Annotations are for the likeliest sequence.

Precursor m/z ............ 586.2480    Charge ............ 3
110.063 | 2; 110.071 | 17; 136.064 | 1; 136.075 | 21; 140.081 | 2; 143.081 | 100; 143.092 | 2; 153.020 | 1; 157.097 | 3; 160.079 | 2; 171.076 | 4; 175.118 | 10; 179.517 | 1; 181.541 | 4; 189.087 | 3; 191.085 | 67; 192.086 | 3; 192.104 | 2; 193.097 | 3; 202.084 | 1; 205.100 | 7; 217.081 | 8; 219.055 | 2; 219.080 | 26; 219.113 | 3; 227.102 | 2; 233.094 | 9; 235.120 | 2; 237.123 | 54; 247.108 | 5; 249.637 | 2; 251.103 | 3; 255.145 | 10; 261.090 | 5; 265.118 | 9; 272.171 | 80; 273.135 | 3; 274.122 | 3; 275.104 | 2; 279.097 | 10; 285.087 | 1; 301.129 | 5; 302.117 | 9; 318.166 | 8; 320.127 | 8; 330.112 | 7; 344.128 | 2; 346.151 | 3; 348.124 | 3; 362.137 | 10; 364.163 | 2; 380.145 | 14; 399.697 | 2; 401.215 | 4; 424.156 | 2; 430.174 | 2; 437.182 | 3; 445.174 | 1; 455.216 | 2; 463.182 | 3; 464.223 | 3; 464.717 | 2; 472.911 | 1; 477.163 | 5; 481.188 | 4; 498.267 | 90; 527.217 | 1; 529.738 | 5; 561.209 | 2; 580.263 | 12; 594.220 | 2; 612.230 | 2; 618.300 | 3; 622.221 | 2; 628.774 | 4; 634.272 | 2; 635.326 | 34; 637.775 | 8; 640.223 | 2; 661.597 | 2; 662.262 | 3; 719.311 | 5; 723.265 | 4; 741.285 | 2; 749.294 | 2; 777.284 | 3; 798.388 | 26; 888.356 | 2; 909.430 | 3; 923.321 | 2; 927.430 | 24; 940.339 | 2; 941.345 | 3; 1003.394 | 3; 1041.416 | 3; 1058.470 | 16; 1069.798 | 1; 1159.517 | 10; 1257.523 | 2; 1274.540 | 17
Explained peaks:
m/z 175.12: y1 +R
m/z 272.17: y2 +P
m/z 401.22: y3 +E
m/z 498.27: y4 +P
m/z 249.64: y4++
m/z 635.33: y5 +H
m/z 318.17: y5++
m/z 798.39: y6 +Y
m/z 399.70: y6++
m/z 927.43: y7 +E
m/z 464.22: y7++
m/z 1058.47: y8 +M
m/z 529.74: y8++
m/z 1159.52: y9 +T
m/z 580.26: y9++
m/z 1274.54: y10 +D
m/z 637.78: y10++
m/z 719.31: y11++ +Y
m/z 219.08: b2 +SM
m/z 320.13: b3 +T
m/z 255.15: y2-NH3
m/z 192.10: y3-H2O++
m/z 618.30: y5-NH3
m/z 455.22: y7-H2O++
m/z 1257.52: y10-NH3
m/z 628.77: y10-H2O++
m/z 302.12: b3-H2O
m/z 941.35: b8-H2O
m/z 191.09: a2
m/z 189.09: internal DT-CO
m/z 205.10: internal MT-CO
m/z 217.08: internal DT
m/z 227.10: internal PE
m/z 233.09: internal MT
m/z 235.12: internal HP
m/z 237.12: internal TY-CO
m/z 247.11: internal TY-H2O
m/z 251.10: internal YD-CO
m/z 261.09: internal ME
m/z 265.12: internal TY
m/z 273.14: internal YH-CO
m/z 279.10: internal YD
m/z 301.13: internal YH
m/z 330.11: internal DTM-H2O
m/z 344.13: internal TME-H2O
m/z 346.15: internal HPE-H2O
m/z 348.12: internal DTM
m/z 362.14: internal TME
m/z 364.16: internal HPE
m/z 380.15: internal TYD
m/z 424.16: internal MEY
m/z 430.17: internal EYH
m/z 477.16: internal DTME
m/z 561.21: internal MEYH
m/z 110.07: Imm-H
m/z 136.08: Imm-Y
m/z 192.09: a2 13C
Putative IDs: {"SMTYDTMEYHPEPR": 0.99}
Modified residues: none | Calculated monoisotopic mass: 1755.7233 Da | Error: -0.6 ppm | Intensity explained: 78% | Cleavages seen: 12 of 13 | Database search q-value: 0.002 | Observed mass: 1755.722 Da | Stretches of unproven order: S1-M2

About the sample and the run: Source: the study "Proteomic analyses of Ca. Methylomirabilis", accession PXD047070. Taxon: Methylomirabilis (SeqCode). Proteomic profiling of a bioreactor enrichment culture of Candidatus Methylomirabilis performing methane-dependent complete denitrification. Per the protocol, three biological replicates were sampled at the enrichment stage (day 380) and at the purification stage (day 1330); only one run is deposited. Sample details: treatment: methane-dependent complete denitrification; method: LC-MS/MS data-dependent acquisition. Digest: trypsin. Method used for fragmentation: HCD.